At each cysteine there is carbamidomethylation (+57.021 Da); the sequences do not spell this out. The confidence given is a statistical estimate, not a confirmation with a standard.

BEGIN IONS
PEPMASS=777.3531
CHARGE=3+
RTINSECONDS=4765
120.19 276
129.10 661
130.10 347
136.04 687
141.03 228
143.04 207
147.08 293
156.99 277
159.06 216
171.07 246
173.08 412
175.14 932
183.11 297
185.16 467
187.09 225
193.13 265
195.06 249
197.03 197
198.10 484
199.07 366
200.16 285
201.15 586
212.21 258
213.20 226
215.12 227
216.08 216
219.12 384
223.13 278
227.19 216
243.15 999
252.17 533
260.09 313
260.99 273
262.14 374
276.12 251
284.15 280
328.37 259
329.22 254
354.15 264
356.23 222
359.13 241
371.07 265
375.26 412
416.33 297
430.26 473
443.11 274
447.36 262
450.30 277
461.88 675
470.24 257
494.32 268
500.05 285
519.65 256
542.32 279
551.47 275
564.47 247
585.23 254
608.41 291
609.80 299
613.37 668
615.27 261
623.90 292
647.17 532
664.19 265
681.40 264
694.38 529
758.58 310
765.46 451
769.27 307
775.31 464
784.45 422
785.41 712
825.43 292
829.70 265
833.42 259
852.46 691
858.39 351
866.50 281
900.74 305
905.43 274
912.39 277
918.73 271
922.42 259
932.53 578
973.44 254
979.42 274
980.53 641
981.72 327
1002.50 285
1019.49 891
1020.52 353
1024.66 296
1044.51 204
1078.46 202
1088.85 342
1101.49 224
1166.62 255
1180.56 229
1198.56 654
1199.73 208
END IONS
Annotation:
y1	175.14
y3	450.30
y4	613.37
y6	785.41
y7	932.53
y8	1019.49
y9	1166.62
b2	252.17
b6	775.31
b7	922.42
b7++	461.88
b18++	1078.46
y8-NH3	1002.50
imm F	120.19
imm Y	136.04
y8 isotope	1020.52
Shortlist:
#1 HNTFFQM[Oxidation]AGNFSFGDYFKR (secure, 99%)
Modified residues: oxidation on M7; Chemical formula: C108H144N28O29S; Monoisotopic mass: 2329.0375 Da; Error: -0.0 ppm; Intensity explained: 23%; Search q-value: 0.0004; Protein's organism: Mycolicibacterium smegmatis; Stretches of unproven order: H1-N2, T3-Q6, A8-N10, G14-D15, F17-K18

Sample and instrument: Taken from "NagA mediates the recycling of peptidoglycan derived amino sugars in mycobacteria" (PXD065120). This sample is of Mycolicibacterium smegmatis origin. Recorded for this sample: material: whole cells; medium: Middlebrook 7H9; time: mid-exponential phase (OD600 0.8); genotype: nagA deletion mutant. Digested with trypsin. The experiment used Orbitrap Fusion as its mass spectrometer. Fragment tolerance: 0.5 m/z.